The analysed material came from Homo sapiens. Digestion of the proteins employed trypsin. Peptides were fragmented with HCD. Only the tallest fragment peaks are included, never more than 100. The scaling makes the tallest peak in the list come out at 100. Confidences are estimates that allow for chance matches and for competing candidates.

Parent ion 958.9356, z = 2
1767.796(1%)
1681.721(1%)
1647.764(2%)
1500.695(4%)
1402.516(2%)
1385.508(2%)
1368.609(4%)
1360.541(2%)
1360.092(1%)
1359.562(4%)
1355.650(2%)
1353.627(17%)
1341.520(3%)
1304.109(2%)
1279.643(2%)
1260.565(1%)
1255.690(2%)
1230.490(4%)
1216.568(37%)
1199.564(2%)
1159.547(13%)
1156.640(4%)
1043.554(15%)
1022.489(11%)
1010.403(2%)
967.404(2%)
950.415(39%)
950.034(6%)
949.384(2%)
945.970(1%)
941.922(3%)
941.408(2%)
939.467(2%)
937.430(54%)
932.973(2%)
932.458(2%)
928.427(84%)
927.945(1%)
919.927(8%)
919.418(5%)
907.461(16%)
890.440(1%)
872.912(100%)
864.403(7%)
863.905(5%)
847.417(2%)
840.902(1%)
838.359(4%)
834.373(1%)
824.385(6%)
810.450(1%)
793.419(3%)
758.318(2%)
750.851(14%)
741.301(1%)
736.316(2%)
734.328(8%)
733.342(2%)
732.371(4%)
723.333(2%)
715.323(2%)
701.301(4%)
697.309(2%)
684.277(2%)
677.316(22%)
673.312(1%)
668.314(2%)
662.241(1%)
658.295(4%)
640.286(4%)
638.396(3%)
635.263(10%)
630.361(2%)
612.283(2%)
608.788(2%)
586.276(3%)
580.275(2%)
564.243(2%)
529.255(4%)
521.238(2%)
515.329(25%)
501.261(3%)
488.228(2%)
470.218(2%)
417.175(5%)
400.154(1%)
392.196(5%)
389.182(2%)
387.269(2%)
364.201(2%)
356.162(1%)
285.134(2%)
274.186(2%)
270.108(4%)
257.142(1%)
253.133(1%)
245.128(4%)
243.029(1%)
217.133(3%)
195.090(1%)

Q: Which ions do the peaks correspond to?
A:
274.186 → y2 +VR
387.269 → y3 +L
515.329 → y4 +Q
630.361 → y5 +D
793.419 → y6 +Y
907.461 → y7 +N
1022.489 → y8 +D
1159.547 → y9 +H
580.275 → y9^2
1216.568 → y10 +G
608.788 → y10^2
1353.627 → y11 +H
677.316 → y11^2
1500.695 → y12 +F
750.851 → y12^2
1647.764 → y13 +F
824.385 → y13^2
872.912 → y14^2 +P
270.108 → b2 +[Carbamyl]-EP
417.175 → b3 +F
564.243 → b4 +F
701.301 → b5 +H
758.318 → b6 +G
1010.403 → b8 +HD
890.440 → y7-NH3
668.314 → y11-H2O^2
863.905 → y14-H2O^2
864.403 → y14-NH3^2
1385.508 → b11-NH3
389.182 → a3
673.312 → a5
950.415 → parent-NH3^2
217.133 → internal-PF-CO
245.128 → internal-PF
285.134 → internal-FH
392.196 → internal-PFF
529.255 → internal-PFFH
586.276 → internal-PFFHG
723.333 → internal-PFFHGH

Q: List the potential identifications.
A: [Carbamyl]-EPFFHGHDNYDQLVR, high

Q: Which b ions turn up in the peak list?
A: b2, b3, b4, b5, b6 and b8.

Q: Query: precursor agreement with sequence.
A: Against the calculated m/z of 958.9374, the error is -1.8 ppm.